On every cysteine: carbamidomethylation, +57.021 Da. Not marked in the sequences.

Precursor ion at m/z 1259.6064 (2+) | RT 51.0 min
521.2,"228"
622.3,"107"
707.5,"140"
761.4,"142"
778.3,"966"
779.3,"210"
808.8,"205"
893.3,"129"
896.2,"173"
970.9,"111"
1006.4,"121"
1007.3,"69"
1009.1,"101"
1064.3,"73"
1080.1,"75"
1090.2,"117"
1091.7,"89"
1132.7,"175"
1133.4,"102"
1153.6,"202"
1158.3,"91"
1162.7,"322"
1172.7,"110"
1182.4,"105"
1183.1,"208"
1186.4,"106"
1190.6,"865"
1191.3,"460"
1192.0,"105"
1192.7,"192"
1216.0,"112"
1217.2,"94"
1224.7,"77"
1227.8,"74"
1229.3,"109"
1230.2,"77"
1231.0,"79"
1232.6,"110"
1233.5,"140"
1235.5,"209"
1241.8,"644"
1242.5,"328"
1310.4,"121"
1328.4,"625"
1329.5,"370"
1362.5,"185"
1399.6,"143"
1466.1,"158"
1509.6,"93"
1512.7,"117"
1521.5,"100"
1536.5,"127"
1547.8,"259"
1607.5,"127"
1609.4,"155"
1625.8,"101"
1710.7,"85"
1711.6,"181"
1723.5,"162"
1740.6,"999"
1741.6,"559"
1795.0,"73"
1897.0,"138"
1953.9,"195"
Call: HGKELGGESNFGDALLDAGESMKR, probability 99%
Modifications: none
Bonds covered: 13 of 23
Protein's organism: Homo sapiens
Precursor neutral mass: 2517.198 Da
Fragment assignments:
y4: 521.2
y7: 778.3
y8: 893.3
y9: 1006.4
y11: 1190.6
y13: 1362.5
y14: 1509.6
y16: 1710.7
y18: 1897.0
y19: 1953.9
y22++: 1162.7
y23++: 1191.3
b6: 622.3
b13: 1328.4
b14: 1399.6
b15: 1512.7
b16: 1625.8
b17: 1740.6
y22-H2O++: 1153.6
b13-H2O: 1310.4
b16-H2O: 1607.5
y7 iso1: 779.3
y9 iso1: 1007.3
b13 iso1: 1329.5
b17 iso1: 1741.6

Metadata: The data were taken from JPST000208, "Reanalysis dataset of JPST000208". Sample source (organism): Homo sapiens. Sample conditions: material: cultured cells; health: colorectal cancer; mixed cell lines: SW480 (non-metastatic) and SW620 (metastatic). Digestion: trypsin. Instrument for these spectra: LTQ Orbitrap Velos. Fragment masses are of low resolution, good to about 0.5 m/z.